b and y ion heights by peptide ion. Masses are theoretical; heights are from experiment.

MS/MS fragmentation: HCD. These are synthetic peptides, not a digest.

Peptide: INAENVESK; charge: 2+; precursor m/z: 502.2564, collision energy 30
147.113[295] "y1+";228.134[507] "b2+";234.145[249] "y2+";299.171[114] "b3+";363.187[158] "y3+";
388.693[29] "y7++";445.714[31] "y8++";576.299[388] "y5+";705.341[310] "y6+";776.378[999] "y7+";
890.421[735] "y8+"

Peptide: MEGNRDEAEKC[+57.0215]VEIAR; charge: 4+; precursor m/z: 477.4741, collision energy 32
175.119[180] "y1+";246.156[108] "y2+";261.090[126] "b2+";359.240[293] "y3+";374.195[94] "y6++";
438.242[194] "y7++";488.283[652] "y4+";492.581[12] "y12+++";502.763[28] "y8++";530.595[18] "y13+++";
538.282[88] "y9++";549.602[839] "y14+++";580.754[25] "b10++";587.351[622] "y5+";592.616[999] "y15+++";
602.803[50] "y10++";660.317[26] "y11++";747.382[832] "y6+";795.389[11] "y13++";832.325[10] "b7+";
875.477[130] "y7+";903.362[28] "b8+";1004.519[26] "y8+";1032.405[22] "b9+"

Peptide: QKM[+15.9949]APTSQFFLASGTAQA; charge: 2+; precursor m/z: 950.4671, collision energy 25
218.114[777] "y2+";289.151[270] "y3+";447.220[183] "y5+";475.233[249] "b4+";534.252[675] "y6+";
605.289[845] "y7+";718.373[467] "y8+";727.361[207] "b13++";841.914[195] "b16++";888.424[226] "b8+";
905.943[710] "b17++";1035.493[208] "b9+";1295.645[171] "b11+";1366.682[999] "b12+";1453.714[217] "b13+"

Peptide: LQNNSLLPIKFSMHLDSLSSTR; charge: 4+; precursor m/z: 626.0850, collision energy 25
175.119[11] "y1+";242.150[199] "b2+";356.193[20] "b3+";363.199[9] "y3+";450.231[29] "y4+";
508.262[18] "y9++";541.961[29] "b14+++";557.268[20] "b5+";563.315[8] "y5+";573.635[166] "y15+++";
579.655[27] "b15+++";611.329[38] "y16+++";617.998[17] "b16+++";647.008[15] "b17+++";649.024[32] "y17+++";
650.347[43] "y6+";670.352[24] "b6+";678.035[62] "y18+++";690.832[42] "y12++";716.049[105] "y19+++";
754.063[999] "y20+++";754.880[34] "y13++";765.374[61] "y7+";796.750[124] "y21+++";811.422[25] "y14++";
812.437[18] "b14++";859.948[213] "y15++";878.458[37] "y8+";916.490[58] "y16++";973.032[16] "y17++";
1015.517[11] "y9+";1016.548[34] "y18++";1073.570[8] "y19++"